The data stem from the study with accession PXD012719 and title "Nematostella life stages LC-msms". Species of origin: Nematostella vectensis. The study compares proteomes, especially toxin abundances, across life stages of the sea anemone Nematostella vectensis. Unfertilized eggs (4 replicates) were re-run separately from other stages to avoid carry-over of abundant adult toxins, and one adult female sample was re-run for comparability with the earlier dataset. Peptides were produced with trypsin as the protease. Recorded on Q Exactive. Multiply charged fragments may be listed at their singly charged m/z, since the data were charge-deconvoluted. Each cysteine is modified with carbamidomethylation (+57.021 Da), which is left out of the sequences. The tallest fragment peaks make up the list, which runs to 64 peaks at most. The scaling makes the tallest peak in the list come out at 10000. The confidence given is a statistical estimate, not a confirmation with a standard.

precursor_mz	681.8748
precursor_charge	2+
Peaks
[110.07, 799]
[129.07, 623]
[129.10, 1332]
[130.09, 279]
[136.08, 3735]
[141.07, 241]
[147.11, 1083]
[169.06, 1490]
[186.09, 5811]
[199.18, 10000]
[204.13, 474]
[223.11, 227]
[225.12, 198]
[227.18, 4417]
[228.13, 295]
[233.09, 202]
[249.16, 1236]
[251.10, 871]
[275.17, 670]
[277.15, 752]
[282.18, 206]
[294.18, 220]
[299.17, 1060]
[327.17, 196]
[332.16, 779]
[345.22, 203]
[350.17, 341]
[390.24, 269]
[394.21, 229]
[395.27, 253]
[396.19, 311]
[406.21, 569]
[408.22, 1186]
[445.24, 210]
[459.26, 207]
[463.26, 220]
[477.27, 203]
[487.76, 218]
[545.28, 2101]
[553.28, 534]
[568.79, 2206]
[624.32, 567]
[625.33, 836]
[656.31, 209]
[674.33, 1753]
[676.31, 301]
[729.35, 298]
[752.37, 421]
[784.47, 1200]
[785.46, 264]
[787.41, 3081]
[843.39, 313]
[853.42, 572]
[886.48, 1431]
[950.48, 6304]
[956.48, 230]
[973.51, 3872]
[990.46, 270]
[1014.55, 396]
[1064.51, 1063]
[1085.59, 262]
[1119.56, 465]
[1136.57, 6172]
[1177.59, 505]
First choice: IIYSVLEHNFK (0.99)
Formula: C65H99N15O17
Calculated monoisotopic mass: 1361.7343 Da
Matched intensity: 63%
Bond coverage: 10 of 10
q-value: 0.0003
Protein: Glycine--tRNA ligase (NEMVEDRAFT_v1g162025, A7RRU7)
Position in protein: 531-541
Taxon: Nematostella vectensis
Measured neutral mass: 1361.735 Da
Order not fixed by the main ion series: none
Identified fragments:
| m/z | ion |
|---|---|
| 147.11 | y1+ |
| 294.18 | y2+ |
| 408.22 | y3+ |
| 545.28 | y4+ |
| 674.33 | y5+ |
| 787.41 | y6+ |
| 394.21 | y6++ |
| 886.48 | y7+ |
| 973.51 | y8+ |
| 1136.57 | y9+ |
| 568.79 | y9++ |
| 625.33 | y10++ |
| 227.18 | b2+ |
| 390.24 | b3+ |
| 477.27 | b4+ |
| 129.10 | y1-H2O+ |
| 130.09 | y1-NH3+ |
| 277.15 | y2-NH3+ |
| 656.31 | y5-H2O+ |
| 956.48 | y8-NH3+ |
| 1119.56 | y9-NH3+ |
| 459.26 | b4-H2O+ |
| 199.18 | a2+ |
| 223.11 | internal-YS-CO |
| 233.09 | internal-YS-H2O |
| 251.10 | internal-YS |
| 463.26 | internal-IYSV |
| 110.07 | H immonium |
| 136.08 | Y immonium |